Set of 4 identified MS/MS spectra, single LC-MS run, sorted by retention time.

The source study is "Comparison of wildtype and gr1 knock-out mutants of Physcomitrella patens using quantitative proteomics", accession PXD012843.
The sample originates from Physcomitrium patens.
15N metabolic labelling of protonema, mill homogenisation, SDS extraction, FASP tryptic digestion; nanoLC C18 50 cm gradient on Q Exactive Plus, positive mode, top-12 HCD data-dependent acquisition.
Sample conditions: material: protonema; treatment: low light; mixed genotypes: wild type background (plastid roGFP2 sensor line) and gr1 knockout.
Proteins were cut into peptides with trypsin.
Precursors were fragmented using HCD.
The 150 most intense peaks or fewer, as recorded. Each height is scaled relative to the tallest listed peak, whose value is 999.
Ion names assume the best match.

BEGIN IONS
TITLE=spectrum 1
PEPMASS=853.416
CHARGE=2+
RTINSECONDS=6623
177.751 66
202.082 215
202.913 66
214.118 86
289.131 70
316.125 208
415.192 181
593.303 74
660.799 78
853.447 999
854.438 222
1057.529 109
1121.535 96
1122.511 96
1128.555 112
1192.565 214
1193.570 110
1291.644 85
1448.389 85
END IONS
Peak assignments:
1121.535  y11
1192.565  y12 +A
1291.644  y13 +V
202.082  b2 +NS
316.125  b3 +N
415.192  b4 +V
1057.529  y11-CH4SO
214.118  int(NV)
1193.570  y12 iso1
Interpretation: NSNVVAGGGAIDM(+15.99)ELSR
Probability: 0.90
Alternatives: none

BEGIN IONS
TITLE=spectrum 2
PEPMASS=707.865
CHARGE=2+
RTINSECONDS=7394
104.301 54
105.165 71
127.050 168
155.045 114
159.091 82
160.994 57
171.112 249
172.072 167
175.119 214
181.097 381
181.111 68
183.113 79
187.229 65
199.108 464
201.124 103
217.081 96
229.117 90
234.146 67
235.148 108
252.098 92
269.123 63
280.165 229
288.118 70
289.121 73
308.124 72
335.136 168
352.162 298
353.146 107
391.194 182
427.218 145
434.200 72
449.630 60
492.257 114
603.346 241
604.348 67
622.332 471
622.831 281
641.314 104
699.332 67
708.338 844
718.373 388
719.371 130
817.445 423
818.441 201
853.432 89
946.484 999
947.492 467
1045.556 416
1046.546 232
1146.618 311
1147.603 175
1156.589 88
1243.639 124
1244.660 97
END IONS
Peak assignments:
175.119  y1 +R
391.194  y3 +TD
603.346  y5 +LV
718.373  y6 +D
817.445  y7 +V
946.484  y8 +E
1045.556  y9 +V
622.332  y11²⁺ +PT
172.072  b2 +GN
269.123  b3 +P
155.045  b2-NH3
252.098  b3-NH3
352.162  b4-H2O
353.146  b4-NH3
171.112  int(PT-CO)
181.097  int(PT-H2O)
183.113  int(TV-H2O)
199.108  int(PT)
201.124  int(TV)
217.081  int(TD)
229.117  int(VE)
427.218  int(PTVE)
641.314  int(PTVEVD)
604.348  y5 iso1
622.831  y11²⁺ iso1
719.371  y6 iso1
818.441  y7 iso1
947.492  y8 iso1
Interpretation: GNPTVEVDLVTDR
Probability: 0.99
Alternatives: none

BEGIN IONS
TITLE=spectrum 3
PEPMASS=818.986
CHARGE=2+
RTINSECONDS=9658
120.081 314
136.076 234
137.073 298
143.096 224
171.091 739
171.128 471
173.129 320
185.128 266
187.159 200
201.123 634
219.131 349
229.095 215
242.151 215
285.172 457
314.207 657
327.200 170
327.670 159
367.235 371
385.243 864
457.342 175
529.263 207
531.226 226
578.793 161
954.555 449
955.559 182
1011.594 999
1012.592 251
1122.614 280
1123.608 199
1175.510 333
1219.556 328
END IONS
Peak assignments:
954.555  y9
201.123  b2 +SL
314.207  b3 +L
385.243  b4 +A
1122.614  y11-NH3
367.235  b4-H2O
173.129  a2
185.128  int(LA)
242.151  int(LQ)
955.559  y9 iso1
1123.608  y11-NH3 iso1
Interpretation: SLLALQGPLAGEVLQK
Probability: 0.90
Alternatives: none

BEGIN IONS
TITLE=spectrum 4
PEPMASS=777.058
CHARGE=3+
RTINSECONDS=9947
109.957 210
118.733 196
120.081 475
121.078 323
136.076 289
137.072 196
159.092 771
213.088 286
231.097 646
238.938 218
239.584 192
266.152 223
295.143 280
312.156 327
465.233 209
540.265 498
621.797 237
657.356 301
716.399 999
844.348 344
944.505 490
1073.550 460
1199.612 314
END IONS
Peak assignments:
716.399  y7
944.505  y9 +DI
1073.550  y10 +E
231.097  b2 +ET
657.356  b6
621.797  y11-NH3²⁺
213.088  b2-H2O
312.156  b3-H2O
540.265  b5-H2O
159.092  imm. W
Interpretation: ETVVEVPNTTWEDIGGLENVK
Probability: 0.90
Alternatives: none